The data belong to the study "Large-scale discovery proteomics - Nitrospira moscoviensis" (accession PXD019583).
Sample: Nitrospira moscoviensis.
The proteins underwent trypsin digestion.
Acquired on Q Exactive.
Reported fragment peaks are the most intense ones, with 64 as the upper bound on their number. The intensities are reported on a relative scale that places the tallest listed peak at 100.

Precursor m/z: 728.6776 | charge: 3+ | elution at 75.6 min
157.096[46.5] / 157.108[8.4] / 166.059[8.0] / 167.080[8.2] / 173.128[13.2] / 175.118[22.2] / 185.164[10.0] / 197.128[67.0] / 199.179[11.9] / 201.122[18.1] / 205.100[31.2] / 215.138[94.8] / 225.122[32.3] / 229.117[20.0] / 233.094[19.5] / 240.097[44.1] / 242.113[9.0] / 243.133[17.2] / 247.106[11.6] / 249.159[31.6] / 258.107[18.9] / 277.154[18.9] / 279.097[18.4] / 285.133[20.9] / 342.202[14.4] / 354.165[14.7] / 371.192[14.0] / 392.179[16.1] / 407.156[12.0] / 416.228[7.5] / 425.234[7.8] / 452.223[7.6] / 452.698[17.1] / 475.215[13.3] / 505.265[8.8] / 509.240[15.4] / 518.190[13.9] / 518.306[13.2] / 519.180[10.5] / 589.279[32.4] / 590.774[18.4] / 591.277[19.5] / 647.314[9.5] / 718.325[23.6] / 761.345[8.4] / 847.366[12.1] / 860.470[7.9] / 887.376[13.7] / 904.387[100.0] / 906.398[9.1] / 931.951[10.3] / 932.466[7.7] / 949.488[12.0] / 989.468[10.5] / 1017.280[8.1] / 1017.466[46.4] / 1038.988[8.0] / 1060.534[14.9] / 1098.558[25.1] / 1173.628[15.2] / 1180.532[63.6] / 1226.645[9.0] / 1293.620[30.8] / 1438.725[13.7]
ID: ELEQYDIIYIGEEHYNR, near certain
Modifications: none
Elemental formula: C98H142N24O33
Calculated monoisotopic mass: 2183.0171 Da
Mass error: -2.8 ppm
Backbone bonds with an ion: 10 of 16
Source protein: Haem-binding uptake Tiki superfamily ChaN domain-containing protein (NITMOv2_0262, A0A0K2G6V1)
Measured neutral mass: 2183.011 Da
Residues the ladder does not order: E1-L2, E3-I7, Y15-N16
Peaks accounted for: y7 (904.39); a2 (215.14); y9 (1180.53); y8 (1017.47); internal-EQ-18 (240.10); y4 (589.28); b2-18 (225.12); internal-IY-28 (249.16); y10 (1293.62); y5 (718.33); y1 (175.12); internal-DI (229.12); internal-EQ (258.11); internal-IY (277.15); internal-YD (279.10); y9^2+ (590.77); internal-DI-28 (201.12); b2 (243.13); y7^2+ (452.70); internal-YDI (392.18); y8^2+ (509.24); b3-18 (354.17); internal-DII (342.20); internal-LEQ (371.19); y6 (847.37); internal-QYD (407.16); y10^2+ (647.31); internal-YDII (505.27); y1-18 (157.11); y3 (452.22)
Probably mixed in: TMASTVTFVTGHEDPDKPETALEWPR, 4+, precursor 729.60. Ions: b2 (233.09); b6 (591.28); y9 (1098.56); y10 (1226.65); y12 (1438.73)